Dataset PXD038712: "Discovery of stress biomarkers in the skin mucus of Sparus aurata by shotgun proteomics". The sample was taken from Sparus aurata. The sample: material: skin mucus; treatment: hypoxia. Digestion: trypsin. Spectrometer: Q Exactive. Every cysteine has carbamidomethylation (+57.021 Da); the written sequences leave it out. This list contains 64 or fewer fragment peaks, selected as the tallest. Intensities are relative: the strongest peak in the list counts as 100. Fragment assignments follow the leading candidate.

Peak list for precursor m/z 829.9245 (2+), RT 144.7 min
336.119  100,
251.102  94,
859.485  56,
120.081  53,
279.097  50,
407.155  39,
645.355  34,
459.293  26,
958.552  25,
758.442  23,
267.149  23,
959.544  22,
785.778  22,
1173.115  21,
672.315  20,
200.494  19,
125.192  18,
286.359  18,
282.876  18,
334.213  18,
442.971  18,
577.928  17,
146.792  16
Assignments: 459.293 y4, 645.355 y6 +AD, 758.442 y7 +I, 859.485 y8 +T, 958.552 y9 +V, 279.097 b2 +DY, 336.119 b3 +G, 407.155 b4 +A, 251.102 a2, 120.081 immonium F
Matches:
#1 DYGAFFVTIADLQAK: 99%
Modified residues: none
Chemical formula: C78H115N17O23
Precursor mass error: -0.4 ppm
Bond coverage: 8 of 14
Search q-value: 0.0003
Source protein: Keratin, type I cytoskeletal 13-like (LOC115576003, A0A671WE89)
Taxon: Sparus aurata
Measured neutral mass: 1657.834 Da